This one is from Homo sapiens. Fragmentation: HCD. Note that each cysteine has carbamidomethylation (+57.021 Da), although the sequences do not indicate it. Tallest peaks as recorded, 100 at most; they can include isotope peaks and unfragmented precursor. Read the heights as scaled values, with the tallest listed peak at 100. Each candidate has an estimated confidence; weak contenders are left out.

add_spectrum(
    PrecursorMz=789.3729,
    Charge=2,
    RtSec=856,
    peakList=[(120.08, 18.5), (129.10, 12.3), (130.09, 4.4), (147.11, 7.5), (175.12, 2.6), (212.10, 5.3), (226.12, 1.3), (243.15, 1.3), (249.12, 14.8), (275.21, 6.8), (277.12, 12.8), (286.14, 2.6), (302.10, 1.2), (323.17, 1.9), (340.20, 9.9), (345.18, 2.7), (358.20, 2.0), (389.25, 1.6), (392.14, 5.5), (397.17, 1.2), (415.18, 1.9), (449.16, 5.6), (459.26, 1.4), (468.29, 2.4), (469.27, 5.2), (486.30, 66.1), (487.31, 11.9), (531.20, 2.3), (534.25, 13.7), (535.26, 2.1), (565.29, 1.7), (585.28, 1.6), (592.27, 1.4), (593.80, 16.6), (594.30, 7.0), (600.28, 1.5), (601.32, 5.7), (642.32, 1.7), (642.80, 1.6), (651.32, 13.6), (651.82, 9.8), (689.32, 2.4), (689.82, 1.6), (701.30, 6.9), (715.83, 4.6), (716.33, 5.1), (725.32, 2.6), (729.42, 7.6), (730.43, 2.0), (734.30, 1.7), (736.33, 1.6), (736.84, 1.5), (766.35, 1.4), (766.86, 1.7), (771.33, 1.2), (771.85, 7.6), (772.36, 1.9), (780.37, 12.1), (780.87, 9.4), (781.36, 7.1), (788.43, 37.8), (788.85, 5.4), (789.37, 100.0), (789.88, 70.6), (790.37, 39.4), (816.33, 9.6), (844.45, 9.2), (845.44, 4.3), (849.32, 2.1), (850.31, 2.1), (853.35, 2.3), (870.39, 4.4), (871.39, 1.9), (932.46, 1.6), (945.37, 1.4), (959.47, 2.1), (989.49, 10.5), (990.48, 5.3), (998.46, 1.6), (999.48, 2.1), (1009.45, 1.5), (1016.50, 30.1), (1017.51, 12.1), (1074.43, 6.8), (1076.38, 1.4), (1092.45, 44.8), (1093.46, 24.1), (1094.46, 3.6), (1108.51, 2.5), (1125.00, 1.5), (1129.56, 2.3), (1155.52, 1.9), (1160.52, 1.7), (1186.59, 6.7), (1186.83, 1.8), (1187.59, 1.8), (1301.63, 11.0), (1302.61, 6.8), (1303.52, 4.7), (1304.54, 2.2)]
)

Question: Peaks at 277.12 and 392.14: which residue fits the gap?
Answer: A difference of 115.02 is observed; it matches aspartate (D), residue mass 115.03.

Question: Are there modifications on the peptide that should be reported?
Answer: No modification to report.

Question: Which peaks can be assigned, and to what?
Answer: 147.11 is y1+, 275.21 is y2+, 389.25 is y3+, 486.30 is y4+, 601.32 is y5+, 729.42 is y6+, 844.45 is y7+, 959.47 is y8+, 1016.50 is y9+, 1129.56 is y10+, 565.29 is y10++, 1186.59 is y11+, 593.80 is y11++, 1301.63 is y12+, 651.32 is y12++, 715.83 is y13++, 277.12 is b2+, 392.14 is b3+, 449.16 is b4+, 734.30 is b7+, 849.32 is b8+, 1092.45 is b10+, 1303.52 is b12+, 716.33 is b13++, 129.10 is y1-H2O+, 130.09 is y1-NH3+, 468.29 is y4-H2O+, 469.27 is y4-NH3+, 999.48 is y9-NH3+, 585.28 is y11-NH3++, 642.32 is y12-H2O++, 642.80 is y12-NH3++, 1074.43 is b10-H2O+, 249.12 is a2+, 780.37 is precursor-H2O++, 789.37 is precursor++, 212.10 is PN internal, 243.15 is NK internal, 286.14 is DGL internal, 302.10 is EDG internal, 340.20 is PNK internal, 415.18 is EDGL internal, 120.08 is imm. F, 487.31 is y4+ 13C, 594.30 is y11++ 13C, 651.82 is y12++ 13C, 730.43 is y6+ 13C, 780.87 is precursor-H2O++ 13C, 789.88 is precursor++ 13C, 790.37 is precursor++ 13C2, 850.31 is b8+ 13C, 1017.51 is y9+ 13C, 1093.46 is b10+ 13C, 1094.46 is b10+ 13C2, 1187.59 is y11+ 13C

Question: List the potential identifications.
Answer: FEDGLGDDKDPNKK - firm, 99%

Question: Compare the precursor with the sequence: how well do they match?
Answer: The calculated value is m/z 789.3757, and the resulting error is -3.6 ppm.

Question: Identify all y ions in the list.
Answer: y1, y2, y3, y4, y5, y6, y7, y8, y9, y10, y11, y12 and y13.